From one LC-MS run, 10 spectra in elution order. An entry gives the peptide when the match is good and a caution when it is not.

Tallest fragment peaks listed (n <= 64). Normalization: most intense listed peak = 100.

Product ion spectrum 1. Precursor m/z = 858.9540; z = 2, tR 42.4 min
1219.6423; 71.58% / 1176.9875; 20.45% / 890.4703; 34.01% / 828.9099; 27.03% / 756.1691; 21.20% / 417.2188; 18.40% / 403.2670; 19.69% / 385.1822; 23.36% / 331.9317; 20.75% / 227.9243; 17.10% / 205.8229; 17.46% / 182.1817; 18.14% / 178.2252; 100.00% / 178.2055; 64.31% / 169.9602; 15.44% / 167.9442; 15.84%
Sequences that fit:
  AAQNISK[+114.0429]TIATSQNR, 90%
Bond coverage: 4 of 14
Peak assignments:
1219.6423; 71.58% = y10 / 1176.9875; 20.45% = n/a / 890.4703; 34.01% = y8 / 828.9099; 27.03% = n/a / 756.1691; 21.20% = n/a / 417.2188; 18.40% = y3 / 403.2670; 19.69% = n/a / 385.1822; 23.36% = b4 / 331.9317; 20.75% = n/a / 227.9243; 17.10% = n/a / 205.8229; 17.46% = n/a / 182.1817; 18.14% = n/a / 178.2252; 100.00% = n/a / 178.2055; 64.31% = n/a / 169.9602; 15.44% = n/a / 167.9442; 15.84% = n/a

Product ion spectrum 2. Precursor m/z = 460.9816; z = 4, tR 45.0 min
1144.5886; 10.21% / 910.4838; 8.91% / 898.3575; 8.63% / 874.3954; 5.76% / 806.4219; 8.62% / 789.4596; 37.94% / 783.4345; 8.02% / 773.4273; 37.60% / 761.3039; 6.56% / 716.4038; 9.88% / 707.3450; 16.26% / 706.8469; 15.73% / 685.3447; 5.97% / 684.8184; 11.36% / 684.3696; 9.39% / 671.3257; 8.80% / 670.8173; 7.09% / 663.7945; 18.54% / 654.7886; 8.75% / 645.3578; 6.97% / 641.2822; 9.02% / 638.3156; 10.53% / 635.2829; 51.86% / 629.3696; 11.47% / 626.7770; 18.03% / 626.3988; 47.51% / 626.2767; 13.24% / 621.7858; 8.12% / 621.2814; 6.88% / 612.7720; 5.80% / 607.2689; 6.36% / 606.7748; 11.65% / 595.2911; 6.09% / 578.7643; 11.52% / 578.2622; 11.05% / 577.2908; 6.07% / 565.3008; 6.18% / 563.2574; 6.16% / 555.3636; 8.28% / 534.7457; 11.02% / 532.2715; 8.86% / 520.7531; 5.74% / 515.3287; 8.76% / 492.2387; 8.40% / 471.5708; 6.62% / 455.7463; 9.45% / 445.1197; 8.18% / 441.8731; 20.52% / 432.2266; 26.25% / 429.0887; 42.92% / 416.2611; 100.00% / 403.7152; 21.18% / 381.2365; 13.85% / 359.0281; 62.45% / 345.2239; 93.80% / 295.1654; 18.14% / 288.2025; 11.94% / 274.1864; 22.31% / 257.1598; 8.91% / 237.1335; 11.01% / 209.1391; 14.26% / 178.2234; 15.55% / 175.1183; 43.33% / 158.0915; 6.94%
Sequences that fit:
  K[+114.0429]WHMAYHGSNVAAVR, 99%
Bond coverage: 12 of 14
Peak assignments:
1144.5886; 10.21% = y11 / 910.4838; 8.91% = y9 / 898.3575; 8.63% = n/a / 874.3954; 5.76% = n/a / 806.4219; 8.62% = n/a / 789.4596; 37.94% = n/a / 783.4345; 8.02% = n/a / 773.4273; 37.60% = y8 / 761.3039; 6.56% = n/a / 716.4038; 9.88% = y7 / 707.3450; 16.26% = y13++ isotope / 706.8469; 15.73% = y13++ / 685.3447; 5.97% = n/a / 684.8184; 11.36% = n/a / 684.3696; 9.39% = n/a / 671.3257; 8.80% = n/a / 670.8173; 7.09% = n/a / 663.7945; 18.54% = b10++ / 654.7886; 8.75% = b10-H2O++ / 645.3578; 6.97% = n/a / 641.2822; 9.02% = n/a / 638.3156; 10.53% = y12++ / 635.2829; 51.86% = n/a / 629.3696; 11.47% = y6 / 626.7770; 18.03% = n/a / 626.3988; 47.51% = n/a / 626.2767; 13.24% = n/a / 621.7858; 8.12% = n/a / 621.2814; 6.88% = n/a / 612.7720; 5.80% = n/a / 607.2689; 6.36% = n/a / 606.7748; 11.65% = b9++ / 595.2911; 6.09% = n/a / 578.7643; 11.52% = n/a / 578.2622; 11.05% = n/a / 577.2908; 6.07% = n/a / 565.3008; 6.18% = n/a / 563.2574; 6.16% = b8++ / 555.3636; 8.28% = n/a / 534.7457; 11.02% = b7++ / 532.2715; 8.86% = n/a / 520.7531; 5.74% = n/a / 515.3287; 8.76% = y5 / 492.2387; 8.40% = n/a / 471.5708; 6.62% = y13+++ / 455.7463; 9.45% = y9++ / 445.1197; 8.18% = n/a / 441.8731; 20.52% = n/a / 432.2266; 26.25% = n/a / 429.0887; 42.92% = n/a / 416.2611; 100.00% = y4 / 403.7152; 21.18% = n/a / 381.2365; 13.85% = n/a / 359.0281; 62.45% = n/a / 345.2239; 93.80% = y3 / 295.1654; 18.14% = n/a / 288.2025; 11.94% = n/a / 274.1864; 22.31% = y2 / 257.1598; 8.91% = y2-NH3 / 237.1335; 11.01% = n/a / 209.1391; 14.26% = n/a / 178.2234; 15.55% = n/a / 175.1183; 43.33% = y1 / 158.0915; 6.94% = y1-NH3

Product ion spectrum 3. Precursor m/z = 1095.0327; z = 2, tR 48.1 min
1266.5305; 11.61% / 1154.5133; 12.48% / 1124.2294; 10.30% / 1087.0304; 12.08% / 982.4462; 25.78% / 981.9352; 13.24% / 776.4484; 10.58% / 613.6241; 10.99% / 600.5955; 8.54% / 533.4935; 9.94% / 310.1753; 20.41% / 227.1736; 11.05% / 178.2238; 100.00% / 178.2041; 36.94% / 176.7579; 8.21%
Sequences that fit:
  LIYSGK[+114.0429]QMNDEKTAADYK, 40%
  LIYSGKQMNDEK[+114.0429]TAADYK, 15%
These differ only in where the modification sits.
Peak assignments (first sequence):
1266.5305; 11.61% = n/a / 1154.5133; 12.48% = y10 / 1124.2294; 10.30% = n/a / 1087.0304; 12.08% = n/a / 982.4462; 25.78% = n/a / 981.9352; 13.24% = y16++ / 776.4484; 10.58% = n/a / 613.6241; 10.99% = n/a / 600.5955; 8.54% = n/a / 533.4935; 9.94% = n/a / 310.1753; 20.41% = y2 / 227.1736; 11.05% = b2 / 178.2238; 100.00% = n/a / 178.2041; 36.94% = n/a / 176.7579; 8.21% = n/a

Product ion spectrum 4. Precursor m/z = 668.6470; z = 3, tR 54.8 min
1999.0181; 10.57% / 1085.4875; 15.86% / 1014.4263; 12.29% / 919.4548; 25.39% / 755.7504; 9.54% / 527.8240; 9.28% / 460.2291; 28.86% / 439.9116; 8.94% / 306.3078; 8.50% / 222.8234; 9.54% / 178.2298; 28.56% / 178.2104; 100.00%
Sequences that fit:
  MGLGHEQGFGAPC[+57.0215]LK[+114.0429]C[+57.0215]K, 55%
  MGLGHEQGFGAPC[+57.0215]LKC[+57.0215]K[+114.0429], 5%
These differ only in where the modification sits.
Peak assignments (first sequence):
1999.0181; 10.57% = n/a / 1085.4875; 15.86% = b11 / 1014.4263; 12.29% = b10 / 919.4548; 25.39% = y6 / 755.7504; 9.54% = n/a / 527.8240; 9.28% = n/a / 460.2291; 28.86% = y6++ / 439.9116; 8.94% = n/a / 306.3078; 8.50% = n/a / 222.8234; 9.54% = n/a / 178.2298; 28.56% = n/a / 178.2104; 100.00% = n/a

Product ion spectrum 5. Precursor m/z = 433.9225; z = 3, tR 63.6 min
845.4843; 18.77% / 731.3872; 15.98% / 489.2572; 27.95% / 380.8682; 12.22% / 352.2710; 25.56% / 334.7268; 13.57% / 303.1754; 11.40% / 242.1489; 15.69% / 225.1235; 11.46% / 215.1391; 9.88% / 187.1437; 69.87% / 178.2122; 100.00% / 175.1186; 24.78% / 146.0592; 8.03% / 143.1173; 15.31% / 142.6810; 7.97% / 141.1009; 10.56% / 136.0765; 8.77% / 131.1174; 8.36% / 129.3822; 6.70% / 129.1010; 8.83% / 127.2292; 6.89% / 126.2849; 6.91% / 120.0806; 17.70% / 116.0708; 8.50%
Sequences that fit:
  TLLQLK[+114.0429]WQR, 99%
Bond coverage: 5 of 8
Peak assignments:
845.4843; 18.77% = n/a / 731.3872; 15.98% = y4 / 489.2572; 27.95% = y3 / 380.8682; 12.22% = n/a / 352.2710; 25.56% = n/a / 334.7268; 13.57% = n/a / 303.1754; 11.40% = y2 / 242.1489; 15.69% = n/a / 225.1235; 11.46% = n/a / 215.1391; 9.88% = b2 / 187.1437; 69.87% = a2 / 178.2122; 100.00% = n/a / 175.1186; 24.78% = y1 / 146.0592; 8.03% = n/a / 143.1173; 15.31% = n/a / 142.6810; 7.97% = n/a / 141.1009; 10.56% = n/a / 136.0765; 8.77% = n/a / 131.1174; 8.36% = n/a / 129.3822; 6.70% = n/a / 129.1010; 8.83% = n/a / 127.2292; 6.89% = n/a / 126.2849; 6.91% = n/a / 120.0806; 17.70% = n/a / 116.0708; 8.50% = n/a

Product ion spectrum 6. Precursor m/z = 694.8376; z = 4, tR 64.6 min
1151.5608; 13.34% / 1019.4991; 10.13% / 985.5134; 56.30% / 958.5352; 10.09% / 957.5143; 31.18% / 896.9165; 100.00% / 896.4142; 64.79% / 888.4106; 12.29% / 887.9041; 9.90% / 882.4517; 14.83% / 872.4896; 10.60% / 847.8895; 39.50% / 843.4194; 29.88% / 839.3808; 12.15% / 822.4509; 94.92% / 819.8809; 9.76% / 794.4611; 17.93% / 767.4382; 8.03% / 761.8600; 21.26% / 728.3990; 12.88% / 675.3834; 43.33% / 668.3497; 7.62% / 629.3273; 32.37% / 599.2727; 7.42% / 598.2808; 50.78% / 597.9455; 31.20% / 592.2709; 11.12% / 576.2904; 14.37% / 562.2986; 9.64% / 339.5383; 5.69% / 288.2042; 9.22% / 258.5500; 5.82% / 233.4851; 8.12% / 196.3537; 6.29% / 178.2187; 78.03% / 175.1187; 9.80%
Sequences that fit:
  RYELLFYPGDGSVEMHDVK[+114.0429]NHR, 99%
Bond coverage: 8 of 21
Peak assignments:
1151.5608; 13.34% = n/a / 1019.4991; 10.13% = n/a / 985.5134; 56.30% = b7 / 958.5352; 10.09% = n/a / 957.5143; 31.18% = a7 / 896.9165; 100.00% = y15++ isotope / 896.4142; 64.79% = y15++ / 888.4106; 12.29% = y15-NH3++ isotope / 887.9041; 9.90% = y15-NH3++ / 882.4517; 14.83% = y6 / 872.4896; 10.60% = n/a / 847.8895; 39.50% = y14++ / 843.4194; 29.88% = n/a / 839.3808; 12.15% = y14-NH3++ / 822.4509; 94.92% = b6 / 819.8809; 9.76% = n/a / 794.4611; 17.93% = a6 / 767.4382; 8.03% = n/a / 761.8600; 21.26% = y12++ / 728.3990; 12.88% = n/a / 675.3834; 43.33% = b5 / 668.3497; 7.62% = n/a / 629.3273; 32.37% = n/a / 599.2727; 7.42% = n/a / 598.2808; 50.78% = y15+++ isotope / 597.9455; 31.20% = y15+++ / 592.2709; 11.12% = n/a / 576.2904; 14.37% = n/a / 562.2986; 9.64% = b4 / 339.5383; 5.69% = n/a / 288.2042; 9.22% = n/a / 258.5500; 5.82% = n/a / 233.4851; 8.12% = n/a / 196.3537; 6.29% = n/a / 178.2187; 78.03% = n/a / 175.1187; 9.80% = y1

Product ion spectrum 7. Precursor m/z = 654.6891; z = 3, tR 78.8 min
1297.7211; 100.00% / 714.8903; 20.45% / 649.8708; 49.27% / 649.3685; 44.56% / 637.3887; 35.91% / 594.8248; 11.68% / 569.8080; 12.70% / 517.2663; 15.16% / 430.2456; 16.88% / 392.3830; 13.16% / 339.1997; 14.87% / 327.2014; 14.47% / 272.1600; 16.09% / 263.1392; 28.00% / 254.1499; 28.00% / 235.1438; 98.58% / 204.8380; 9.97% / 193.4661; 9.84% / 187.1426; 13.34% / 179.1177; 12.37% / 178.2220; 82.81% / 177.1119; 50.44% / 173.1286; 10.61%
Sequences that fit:
  YVASLMPLQK[+114.0429]SISPWK, 75%
  YVASLMPLQKSISPWK[+114.0429], 15%
These differ only in where the modification sits.
Peak assignments (first sequence):
1297.7211; 100.00% = y10 / 714.8903; 20.45% = y11++ / 649.8708; 49.27% = y10++ isotope / 649.3685; 44.56% = y10++ / 637.3887; 35.91% = n/a / 594.8248; 11.68% = n/a / 569.8080; 12.70% = n/a / 517.2663; 15.16% = n/a / 430.2456; 16.88% = y3 / 392.3830; 13.16% = n/a / 339.1997; 14.87% = n/a / 327.2014; 14.47% = n/a / 272.1600; 16.09% = int ASL / 263.1392; 28.00% = b2 / 254.1499; 28.00% = int ASL-H2O / 235.1438; 98.58% = a2 / 204.8380; 9.97% = n/a / 193.4661; 9.84% = n/a / 187.1426; 13.34% = n/a / 179.1177; 12.37% = n/a / 178.2220; 82.81% = n/a / 177.1119; 50.44% = n/a / 173.1286; 10.61% = n/a

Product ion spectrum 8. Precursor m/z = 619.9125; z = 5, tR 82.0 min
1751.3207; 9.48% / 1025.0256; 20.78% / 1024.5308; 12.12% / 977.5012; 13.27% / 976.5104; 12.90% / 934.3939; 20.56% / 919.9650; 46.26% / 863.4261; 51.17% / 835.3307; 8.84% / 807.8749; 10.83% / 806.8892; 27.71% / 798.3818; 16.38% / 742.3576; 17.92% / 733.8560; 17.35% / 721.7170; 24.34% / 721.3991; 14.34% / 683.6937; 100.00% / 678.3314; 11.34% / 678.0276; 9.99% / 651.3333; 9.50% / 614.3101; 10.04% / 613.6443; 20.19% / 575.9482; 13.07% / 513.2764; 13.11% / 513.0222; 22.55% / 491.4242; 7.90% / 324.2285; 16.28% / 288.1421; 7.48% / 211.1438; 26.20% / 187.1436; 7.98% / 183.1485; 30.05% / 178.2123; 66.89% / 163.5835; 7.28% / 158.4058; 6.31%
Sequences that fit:
  AC[+57.0215]DSVTSNVLPLLLEQFHK[+114.0429]HSQSSQR, 90%
Bond coverage: 9 of 25
Peak assignments:
1751.3207; 9.48% = n/a / 1025.0256; 20.78% = y16++ / 1024.5308; 12.12% = n/a / 977.5012; 13.27% = n/a / 976.5104; 12.90% = y15++ / 934.3939; 20.56% = b9 / 919.9650; 46.26% = y14++ / 863.4261; 51.17% = y13++ / 835.3307; 8.84% = b8 / 807.8749; 10.83% = n/a / 806.8892; 27.71% = y12++ / 798.3818; 16.38% = y12-NH3++ / 742.3576; 17.92% = y11++ / 733.8560; 17.35% = y11-NH3++ / 721.7170; 24.34% = n/a / 721.3991; 14.34% = y17+++ / 683.6937; 100.00% = y16+++ / 678.3314; 11.34% = y10++ / 678.0276; 9.99% = n/a / 651.3333; 9.50% = y15+++ / 614.3101; 10.04% = n/a / 613.6443; 20.19% = y14+++ / 575.9482; 13.07% = y13+++ / 513.2764; 13.11% = n/a / 513.0222; 22.55% = n/a / 491.4242; 7.90% = n/a / 324.2285; 16.28% = int LPL / 288.1421; 7.48% = n/a / 211.1438; 26.20% = int LP / 187.1436; 7.98% = n/a / 183.1485; 30.05% = int LP-CO / 178.2123; 66.89% = n/a / 163.5835; 7.28% = n/a / 158.4058; 6.31% = n/a

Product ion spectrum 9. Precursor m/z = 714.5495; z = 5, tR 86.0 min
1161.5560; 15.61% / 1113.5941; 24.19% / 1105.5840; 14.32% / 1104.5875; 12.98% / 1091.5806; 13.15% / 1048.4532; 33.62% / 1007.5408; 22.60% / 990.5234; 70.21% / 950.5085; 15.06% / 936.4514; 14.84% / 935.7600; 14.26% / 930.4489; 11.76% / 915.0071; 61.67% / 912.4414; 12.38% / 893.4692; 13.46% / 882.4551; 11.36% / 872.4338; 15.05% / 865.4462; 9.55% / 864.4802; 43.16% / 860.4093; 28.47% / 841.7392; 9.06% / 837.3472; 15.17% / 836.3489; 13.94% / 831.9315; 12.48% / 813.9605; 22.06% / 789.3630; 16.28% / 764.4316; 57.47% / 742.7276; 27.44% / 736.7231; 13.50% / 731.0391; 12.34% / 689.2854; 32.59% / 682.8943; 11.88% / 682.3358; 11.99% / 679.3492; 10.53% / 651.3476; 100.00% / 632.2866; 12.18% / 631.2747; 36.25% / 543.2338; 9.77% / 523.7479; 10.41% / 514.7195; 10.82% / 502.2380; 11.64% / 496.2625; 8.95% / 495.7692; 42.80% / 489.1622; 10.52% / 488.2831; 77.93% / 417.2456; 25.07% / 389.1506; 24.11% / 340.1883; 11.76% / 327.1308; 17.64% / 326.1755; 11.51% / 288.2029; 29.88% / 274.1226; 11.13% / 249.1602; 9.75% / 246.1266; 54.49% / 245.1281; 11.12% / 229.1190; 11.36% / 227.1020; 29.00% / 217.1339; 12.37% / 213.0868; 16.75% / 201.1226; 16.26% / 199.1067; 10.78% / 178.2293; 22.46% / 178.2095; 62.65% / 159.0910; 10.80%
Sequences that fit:
  FPAEDEFPDLSAHNNHMAK[+114.0429]VLTPELYAELR, 90%
Bond coverage: 11 of 29
Peak assignments:
1161.5560; 15.61% = n/a / 1113.5941; 24.19% = n/a / 1105.5840; 14.32% = n/a / 1104.5875; 12.98% = n/a / 1091.5806; 13.15% = y9 / 1048.4532; 33.62% = n/a / 1007.5408; 22.60% = n/a / 990.5234; 70.21% = y8 / 950.5085; 15.06% = n/a / 936.4514; 14.84% = n/a / 935.7600; 14.26% = b24+++ / 930.4489; 11.76% = n/a / 915.0071; 61.67% = n/a / 912.4414; 12.38% = n/a / 893.4692; 13.46% = y7 / 882.4551; 11.36% = n/a / 872.4338; 15.05% = n/a / 865.4462; 9.55% = n/a / 864.4802; 43.16% = n/a / 860.4093; 28.47% = b22+++ / 841.7392; 9.06% = n/a / 837.3472; 15.17% = n/a / 836.3489; 13.94% = b7 / 831.9315; 12.48% = n/a / 813.9605; 22.06% = n/a / 789.3630; 16.28% = n/a / 764.4316; 57.47% = y6 / 742.7276; 27.44% = n/a / 736.7231; 13.50% = n/a / 731.0391; 12.34% = n/a / 689.2854; 32.59% = b6 / 682.8943; 11.88% = n/a / 682.3358; 11.99% = n/a / 679.3492; 10.53% = n/a / 651.3476; 100.00% = y5 / 632.2866; 12.18% = n/a / 631.2747; 36.25% = n/a / 543.2338; 9.77% = n/a / 523.7479; 10.41% = n/a / 514.7195; 10.82% = n/a / 502.2380; 11.64% = n/a / 496.2625; 8.95% = n/a / 495.7692; 42.80% = y8++ / 489.1622; 10.52% = n/a / 488.2831; 77.93% = y4 / 417.2456; 25.07% = y3 / 389.1506; 24.11% = n/a / 340.1883; 11.76% = int PEL / 327.1308; 17.64% = n/a / 326.1755; 11.51% = y5++ / 288.2029; 29.88% = y2 / 274.1226; 11.13% = n/a / 249.1602; 9.75% = n/a / 246.1266; 54.49% = n/a / 245.1281; 11.12% = b2 / 229.1190; 11.36% = n/a / 227.1020; 29.00% = n/a / 217.1339; 12.37% = a2 / 213.0868; 16.75% = n/a / 201.1226; 16.26% = n/a / 199.1067; 10.78% = n/a / 178.2293; 22.46% = n/a / 178.2095; 62.65% = n/a / 159.0910; 10.80% = n/a

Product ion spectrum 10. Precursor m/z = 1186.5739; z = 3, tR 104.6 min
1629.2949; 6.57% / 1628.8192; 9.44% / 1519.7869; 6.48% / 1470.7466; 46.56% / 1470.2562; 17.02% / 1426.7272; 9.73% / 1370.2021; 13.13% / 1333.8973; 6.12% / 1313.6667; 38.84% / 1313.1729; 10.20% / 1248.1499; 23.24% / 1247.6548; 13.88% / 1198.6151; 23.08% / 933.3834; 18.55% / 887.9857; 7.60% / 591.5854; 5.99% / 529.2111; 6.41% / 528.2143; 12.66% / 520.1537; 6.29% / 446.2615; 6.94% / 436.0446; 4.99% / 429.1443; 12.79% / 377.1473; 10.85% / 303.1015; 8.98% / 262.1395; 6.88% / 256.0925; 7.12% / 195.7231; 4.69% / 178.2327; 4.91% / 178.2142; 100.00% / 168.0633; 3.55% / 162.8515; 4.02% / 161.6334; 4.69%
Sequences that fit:
  [+42.0106]-MEGC[+57.0215]VSNLMVC[+57.0215]NLAYSGK[+114.0429]LEELKESILADK, 55%
  [+42.0106]-MEGC[+57.0215]VSNLMVC[+57.0215]NLAYSGKLEELK[+114.0429]ESILADK, 35%
These differ only in where the modification sits.
Peak assignments (first sequence):
1629.2949; 6.57% = n/a / 1628.8192; 9.44% = n/a / 1519.7869; 6.48% = y26++ / 1470.7466; 46.56% = y25++ isotope / 1470.2562; 17.02% = y25++ / 1426.7272; 9.73% = y24++ / 1370.2021; 13.13% = n/a / 1333.8973; 6.12% = n/a / 1313.6667; 38.84% = n/a / 1313.1729; 10.20% = y22++ / 1248.1499; 23.24% = y21++ isotope / 1247.6548; 13.88% = y21++ / 1198.6151; 23.08% = n/a / 933.3834; 18.55% = b8 / 887.9857; 7.60% = n/a / 591.5854; 5.99% = n/a / 529.2111; 6.41% = n/a / 528.2143; 12.66% = n/a / 520.1537; 6.29% = b4 / 446.2615; 6.94% = y4 / 436.0446; 4.99% = n/a / 429.1443; 12.79% = n/a / 377.1473; 10.85% = n/a / 303.1015; 8.98% = b2 / 262.1395; 6.88% = y2 / 256.0925; 7.12% = n/a / 195.7231; 4.69% = n/a / 178.2327; 4.91% = n/a / 178.2142; 100.00% = n/a / 168.0633; 3.55% = n/a / 162.8515; 4.02% = n/a / 161.6334; 4.69% = n/a

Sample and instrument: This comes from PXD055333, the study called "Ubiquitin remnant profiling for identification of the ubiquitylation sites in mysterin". Sampled organism(s): Homo sapiens. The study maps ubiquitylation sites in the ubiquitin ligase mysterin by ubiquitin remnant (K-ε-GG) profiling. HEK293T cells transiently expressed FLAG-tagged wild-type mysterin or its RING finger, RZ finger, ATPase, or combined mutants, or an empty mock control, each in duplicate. Sample conditions: strain: HEK293T; material: cells; genotype: mysterin RING finger mutant (H4014N) overexpression; extract: K-ε-GG ubiquitin remnant peptide enrichment. enzyme=trypsin. These are HCD spectra acquired on Orbitrap Fusion Lumos.